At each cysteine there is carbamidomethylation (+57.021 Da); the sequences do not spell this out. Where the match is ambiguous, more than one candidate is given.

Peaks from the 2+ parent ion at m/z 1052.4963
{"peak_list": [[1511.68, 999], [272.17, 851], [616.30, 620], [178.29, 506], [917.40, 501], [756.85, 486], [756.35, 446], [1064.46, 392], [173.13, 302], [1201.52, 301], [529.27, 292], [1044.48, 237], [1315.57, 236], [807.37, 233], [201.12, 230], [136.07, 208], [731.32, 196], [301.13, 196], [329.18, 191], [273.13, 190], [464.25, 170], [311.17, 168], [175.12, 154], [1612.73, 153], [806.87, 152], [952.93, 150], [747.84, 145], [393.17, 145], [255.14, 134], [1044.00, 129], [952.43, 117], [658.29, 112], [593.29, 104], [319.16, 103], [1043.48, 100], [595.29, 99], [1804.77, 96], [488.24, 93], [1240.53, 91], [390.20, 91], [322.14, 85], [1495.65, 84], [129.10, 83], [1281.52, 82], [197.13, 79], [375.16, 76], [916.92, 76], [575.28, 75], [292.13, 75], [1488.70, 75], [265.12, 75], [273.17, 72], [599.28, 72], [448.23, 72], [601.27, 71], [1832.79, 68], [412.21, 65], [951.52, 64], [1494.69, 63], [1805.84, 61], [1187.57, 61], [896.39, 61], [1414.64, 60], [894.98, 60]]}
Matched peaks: 136.07 [immonium Y], 173.13 [a2], 175.12 [y1], 197.13 [internal PV], 201.12 [b2], 255.14 [y2-NH3], 265.12 [internal YT], 272.17 [y2], 292.13 [internal AGY], 311.17 [b4-H2O], 322.14 [internal GYT], 329.18 [b4], 393.17 [internal AGYT], 412.21 [internal TPVN], 448.23 [internal PVNH], 488.24 [y4], 575.28 [b6-H2O], 593.29 [b6], 599.28 [y5-NH3], 601.27 [y9++], 616.30 [y5], 658.29 [y10++], 731.32 [y6], 747.84 [y12-NH3++], 756.35 [y12++], 756.85 [y12++ 13C], 806.87 [y13++], 807.37 [y13++ 13C], 916.92 [b16++], 917.40 [y7], 952.43 [y16++], 952.93 [y16++ 13C], 1043.48 [precursor-H2O++], 1064.46 [y8], 1187.57 [b11], 1201.52 [y9], 1315.57 [y10], 1414.64 [y11], 1488.70 [b13], 1494.69 [y12-NH3], 1511.68 [y12], 1612.73 [y13], 1832.79 [b16]
Rank 1: SLAGYTPVNHFWDQSEPR
Conf.: 99%
Share of listed intensity explained: 76%
Bond coverage: 14 of 17
Protein: Intraflagellar transport protein 140 homolog (Ift140, E9PY46)
Organism: Mus musculus
Neutral mass: 2102.978 Da
Residues the ladder does not order: S1-L2, A3-G4, S15-E16

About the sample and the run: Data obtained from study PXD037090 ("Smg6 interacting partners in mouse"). In terms of species, the sample is from Mus musculus. Sample conditions: material: chromatoid body from testis; genotype: control (Smg6 floxed, Ngn3-Cre negative); extract: DDX4 immunoprecipitation (chromatoid body isolation). Peptides were generated by digestion with trypsin. Fragmentation was carried out by HCD, with LTQ Orbitrap Elite as the instrument.